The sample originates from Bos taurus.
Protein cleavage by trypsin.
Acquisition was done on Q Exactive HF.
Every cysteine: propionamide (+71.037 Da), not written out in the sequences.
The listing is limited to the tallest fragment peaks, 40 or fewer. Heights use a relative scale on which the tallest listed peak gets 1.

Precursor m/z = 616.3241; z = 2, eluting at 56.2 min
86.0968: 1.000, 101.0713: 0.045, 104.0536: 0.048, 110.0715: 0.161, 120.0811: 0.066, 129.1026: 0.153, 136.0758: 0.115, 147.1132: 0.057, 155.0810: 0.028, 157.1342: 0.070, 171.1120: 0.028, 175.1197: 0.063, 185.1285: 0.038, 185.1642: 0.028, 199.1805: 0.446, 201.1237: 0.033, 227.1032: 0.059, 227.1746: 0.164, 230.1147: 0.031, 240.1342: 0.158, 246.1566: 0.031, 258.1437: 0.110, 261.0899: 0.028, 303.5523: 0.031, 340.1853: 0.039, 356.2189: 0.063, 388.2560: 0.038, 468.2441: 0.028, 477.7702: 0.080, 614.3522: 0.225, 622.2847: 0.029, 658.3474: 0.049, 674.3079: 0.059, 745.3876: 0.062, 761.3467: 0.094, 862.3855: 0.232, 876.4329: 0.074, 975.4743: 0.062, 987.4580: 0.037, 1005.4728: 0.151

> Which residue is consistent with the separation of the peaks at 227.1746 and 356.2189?
gap=129.0443; residue=glutamate (E); residue mass=129.0426

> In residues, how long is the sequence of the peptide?
The peptide has 10 residues.

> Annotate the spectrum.
147.11: y1 +K
388.26: y3 +IQ
614.35: y5 +PE
745.39: y6 +M
876.43: y7 +M
1005.47: y8 +E
227.17: b2 +II
356.22: b3 +E
129.10: y1-H2O
258.14: y2-NH3
987.46: y8-H2O
199.18: a2
227.10: PE internal
261.09: EM internal
340.19: PEI internal
468.24: PEIQ internal
86.10: imm L/I
101.07: imm Q
104.05: imm M

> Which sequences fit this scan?
IIEMMPEIQK, 0.99

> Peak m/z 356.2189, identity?
m/z 356.2189 is due to b3, that is, the first 3 residues (IIE), charge 1+.

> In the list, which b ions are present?
b2 and b3.

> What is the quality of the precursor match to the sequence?
Against the calculated m/z of 616.3249, the error is -1.3 ppm.